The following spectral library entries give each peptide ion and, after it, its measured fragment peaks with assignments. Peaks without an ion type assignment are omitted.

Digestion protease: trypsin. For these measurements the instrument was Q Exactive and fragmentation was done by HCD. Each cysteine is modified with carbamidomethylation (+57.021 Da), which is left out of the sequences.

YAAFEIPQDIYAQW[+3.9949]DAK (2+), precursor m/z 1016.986
120.081	21	imm. F
136.075	22	imm. Y
147.112	5	y1
191.118	12	internal AF-CO
207.113	11	a2
218.149	8	y2
219.112	23	internal AF
226.118	10	internal PQ
235.107	44	b2
249.160	6	internal IY-CO
277.119	33	internal FE
277.154	6	internal IY
290.148	9	internal AAF
306.144	42	b3
333.176	5	y3
341.145	26	internal PQD
348.154	23	internal AFE
419.189	23	internal AAFE
425.217	13	a4
453.214	8	b4
454.228	18	internal IPQD
461.241	7	internal AFEI
506.222	6	y4-NH3
523.247	9	y4
554.258	16	a5
564.243	6	b5-H2O
582.253	23	b5
617.290	11	internal PQDIY
634.285	10	y5-NH3
651.310	15	y5
669.817	8	y11^2+
688.330	9	internal PQDIYA
722.346	26	y6
885.407	24	y7
998.497	12	y8
1113.518	8	y9
1320.612	5	y11-H2O
1321.613	8	y11-NH3
1338.631	100	y11
Estimated confidence: 0.90